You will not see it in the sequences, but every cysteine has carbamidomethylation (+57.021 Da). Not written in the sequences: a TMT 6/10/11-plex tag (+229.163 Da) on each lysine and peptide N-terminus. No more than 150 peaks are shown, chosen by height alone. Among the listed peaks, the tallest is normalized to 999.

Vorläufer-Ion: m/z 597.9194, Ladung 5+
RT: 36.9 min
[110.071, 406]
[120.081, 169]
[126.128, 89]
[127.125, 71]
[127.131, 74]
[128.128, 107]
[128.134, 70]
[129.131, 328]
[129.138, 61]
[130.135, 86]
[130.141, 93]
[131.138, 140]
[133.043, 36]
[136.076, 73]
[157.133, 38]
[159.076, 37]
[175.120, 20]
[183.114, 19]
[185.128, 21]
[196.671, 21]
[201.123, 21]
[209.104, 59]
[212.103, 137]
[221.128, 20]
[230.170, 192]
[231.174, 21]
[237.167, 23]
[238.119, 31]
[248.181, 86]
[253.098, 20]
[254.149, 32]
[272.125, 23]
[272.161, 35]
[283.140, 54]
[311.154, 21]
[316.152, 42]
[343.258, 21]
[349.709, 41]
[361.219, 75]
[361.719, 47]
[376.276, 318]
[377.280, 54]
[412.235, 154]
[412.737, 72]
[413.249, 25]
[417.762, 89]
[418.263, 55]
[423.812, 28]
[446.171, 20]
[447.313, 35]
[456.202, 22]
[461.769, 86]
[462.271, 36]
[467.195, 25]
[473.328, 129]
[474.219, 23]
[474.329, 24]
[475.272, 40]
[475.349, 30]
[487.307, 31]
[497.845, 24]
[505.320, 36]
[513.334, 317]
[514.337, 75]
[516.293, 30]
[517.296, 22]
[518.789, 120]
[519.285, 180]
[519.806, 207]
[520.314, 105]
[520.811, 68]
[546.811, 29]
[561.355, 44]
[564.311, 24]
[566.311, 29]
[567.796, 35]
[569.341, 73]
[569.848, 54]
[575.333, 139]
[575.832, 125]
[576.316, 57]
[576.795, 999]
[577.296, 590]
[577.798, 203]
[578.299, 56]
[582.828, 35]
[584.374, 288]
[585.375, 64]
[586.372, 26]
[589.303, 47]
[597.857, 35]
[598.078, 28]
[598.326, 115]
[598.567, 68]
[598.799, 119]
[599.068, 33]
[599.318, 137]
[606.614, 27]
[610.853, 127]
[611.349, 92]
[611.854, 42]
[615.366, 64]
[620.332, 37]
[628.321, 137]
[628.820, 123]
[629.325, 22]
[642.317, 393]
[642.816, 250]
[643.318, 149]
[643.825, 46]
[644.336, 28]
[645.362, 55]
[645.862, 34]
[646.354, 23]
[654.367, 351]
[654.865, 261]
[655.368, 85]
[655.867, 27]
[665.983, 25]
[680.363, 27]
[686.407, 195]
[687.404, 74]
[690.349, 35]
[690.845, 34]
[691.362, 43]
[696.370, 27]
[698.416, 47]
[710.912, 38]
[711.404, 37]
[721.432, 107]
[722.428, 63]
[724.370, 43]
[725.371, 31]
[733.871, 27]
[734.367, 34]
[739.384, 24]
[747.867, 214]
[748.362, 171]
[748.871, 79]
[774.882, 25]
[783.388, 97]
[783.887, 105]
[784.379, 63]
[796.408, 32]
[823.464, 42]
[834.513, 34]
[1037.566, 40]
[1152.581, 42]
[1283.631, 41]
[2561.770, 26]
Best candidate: TNAVAHVDDMPNALSALSDLHAHK
Probability: 99%
Close rivals: none
Modified residues: only the fixed ones
Matched intensity: 73%
Backbone bonds with an ion: 20 of 23
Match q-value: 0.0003
Protein match: Hemoglobin subunit alpha (HBA1, P69905)
Protein positions: 68-91
Order taken from the database: T1-A3, P11-N12
Peaks accounted for:
b9++	576.795
b9++ M+1	577.296
Imm-H	110.071
b10++	642.317
y10++	654.367
reporter ion	129.131
y1	376.276
y2	513.334
y3	584.374
y10++ M+1	654.865
b10++ M+1	642.816
b12++	747.867
b9++ M+2	577.798
b5	686.407
tag ion	230.170
b8++	519.285
b12++ M+1	748.362
b6++	412.235
b10++ M+2	643.318
reporter ion	131.138
y8++	575.333
int PN	212.103
y9++	610.853
y8++ M+1	575.832
y7++	518.789
y4	721.432
reporter ion	128.128
b13++ M+1	783.887
b13++	783.388
reporter ion	130.141
y9++ M+1	611.349
reporter ion	126.128
y5++	417.762
reporter ion	130.135
b7++	461.769
y10++ M+2	655.368
b12++ M+2	748.871
y2 M+1	514.337
y4++	361.219
reporter ion	127.131
b6++ M+1	412.737
reporter ion	127.125
reporter ion	128.134
y3 M+1	585.375
b4	615.366
reporter ion	129.138
int AH	209.104
b9++ M+3	578.299
y5++ M+1	418.263
y10-H2O++	645.362
int PNA	283.140
y1 M+1	377.280
y4++ M+1	361.719
b10++ M+3	643.825
b9	1152.581
int LSD	316.152
b6	823.464
y9++ M+2	611.854
b10	1283.631
y6++	475.272
b8	1037.566
y11++	710.912
int AL-CO	157.133
int SA	159.076
b7++ M+1	462.271
int ALS	272.161
b9-H2O++	567.796
y10-H2O++ M+1	645.862
y5	834.513
int ALS-H2O	254.149
b3	516.293
y10++ M+3	655.867
b13-NH3++	774.882
int AL	185.128
tag ion M+1	231.174
int LS	201.123
int LS-H2O	183.114

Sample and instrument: Organism(s): Homo sapiens. The protein sample was treated with trypsin for digestion. Fragmentation by HCD; spectra measured on Orbitrap Exploris 480.